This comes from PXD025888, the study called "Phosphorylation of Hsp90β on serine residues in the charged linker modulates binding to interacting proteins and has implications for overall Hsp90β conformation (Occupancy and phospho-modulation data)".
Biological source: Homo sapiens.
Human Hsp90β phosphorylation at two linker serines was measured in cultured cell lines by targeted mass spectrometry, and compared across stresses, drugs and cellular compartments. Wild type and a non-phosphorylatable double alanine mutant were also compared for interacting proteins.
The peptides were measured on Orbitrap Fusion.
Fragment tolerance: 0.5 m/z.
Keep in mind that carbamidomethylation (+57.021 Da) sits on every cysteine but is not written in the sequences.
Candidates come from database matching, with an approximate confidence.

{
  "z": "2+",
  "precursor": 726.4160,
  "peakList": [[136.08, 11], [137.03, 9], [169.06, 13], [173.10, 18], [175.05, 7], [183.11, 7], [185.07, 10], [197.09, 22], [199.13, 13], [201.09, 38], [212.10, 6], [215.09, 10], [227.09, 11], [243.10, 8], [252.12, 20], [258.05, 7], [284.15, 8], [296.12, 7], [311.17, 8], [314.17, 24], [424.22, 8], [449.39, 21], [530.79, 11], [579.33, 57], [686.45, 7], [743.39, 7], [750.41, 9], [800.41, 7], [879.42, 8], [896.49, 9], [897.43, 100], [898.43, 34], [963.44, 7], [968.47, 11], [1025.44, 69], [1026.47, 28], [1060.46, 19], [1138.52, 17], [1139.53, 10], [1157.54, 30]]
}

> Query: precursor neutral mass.
1450.817 Da, calculated as (m/z − 1.00728) × 2.

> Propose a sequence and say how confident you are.
SILIGAPGGPAGYLR[+10.0083]
Reliability: 0.99
Next best: n/a

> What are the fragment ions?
[(897.43, "y9"), (1025.44, "y11"), (201.09, "b2"), (898.43, "y9 M+1"), (1026.47, "y11 M+1"), (314.17, "b3"), (449.39, "y9++"), (173.10, "a2"), (1138.52, "y12"), (968.47, "y10"), (136.08, "imm Y"), (1139.53, "y12 M+1"), (185.07, "y1"), (879.42, "y9-H2O"), (296.12, "b3-H2O"), (743.39, "y7"), (686.45, "y6"), (800.41, "y8"), (963.44, "a12"), (183.11, "b2-H2O")]

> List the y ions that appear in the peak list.
y1, y6, y7, y8, y9, y10, y11 and y12.